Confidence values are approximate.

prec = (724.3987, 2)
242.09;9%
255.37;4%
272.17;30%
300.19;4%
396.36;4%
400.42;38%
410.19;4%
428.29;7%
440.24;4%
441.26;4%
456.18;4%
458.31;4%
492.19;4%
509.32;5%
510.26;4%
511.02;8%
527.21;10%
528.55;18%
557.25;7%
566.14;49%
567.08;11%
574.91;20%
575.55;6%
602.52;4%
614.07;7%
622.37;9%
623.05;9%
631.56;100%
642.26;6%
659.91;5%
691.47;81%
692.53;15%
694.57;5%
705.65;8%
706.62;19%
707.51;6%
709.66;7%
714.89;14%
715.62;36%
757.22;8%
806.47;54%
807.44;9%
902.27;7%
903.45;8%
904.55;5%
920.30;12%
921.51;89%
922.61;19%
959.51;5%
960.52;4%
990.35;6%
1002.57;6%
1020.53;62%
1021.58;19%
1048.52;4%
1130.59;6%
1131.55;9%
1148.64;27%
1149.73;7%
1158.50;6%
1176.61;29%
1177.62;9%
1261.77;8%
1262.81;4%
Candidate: SVIQVDDYKKPR 99%
Modified residues: none
Elemental formula: C64H106N18O20
Precursor error: -0.2 ppm
Explained intensity: 74%
Source protein: Os10g0573800 protein (Os10g0573800, A3C7K0)
Stretches of unproven order: S1-V2, P11-R12
Assignments: 272.17 y2 or a3, 300.19 b3, 400.42 y3, 410.19 b4-H2O, 428.29 b4, 509.32 b5-H2O, 511.02 y8^2+, 527.21 b5, 528.55 y4, 574.91 y9^2+, 622.37 y10-H2O^2+, 631.56 y10^2+, 642.26 b6, 691.47 y5, 692.53 y5 iso1, 715.62 p-H2O^2+, 806.47 y6, 807.44 y6 iso1, 921.51 y7, 922.61 y7 iso1, 1002.57 y8-H2O, 1020.53 y8, 1021.58 y8 iso1, 1048.52 b9, 1130.59 y9-H2O, 1131.55 y9-NH3, 1148.64 y9, 1149.73 y9 iso1, 1176.61 b10, 1177.62 b10 iso1, 1261.77 y10, 1262.81 y10 iso1

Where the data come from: This sample is of Oryza sativa origin. Experimental condition: material: undifferentiated cultured cells; extract: tryptic digest. Proteolysis was carried out with trypsin. Mass spectrometer: LTQ Orbitrap. Fragment tolerance: 0.5 m/z.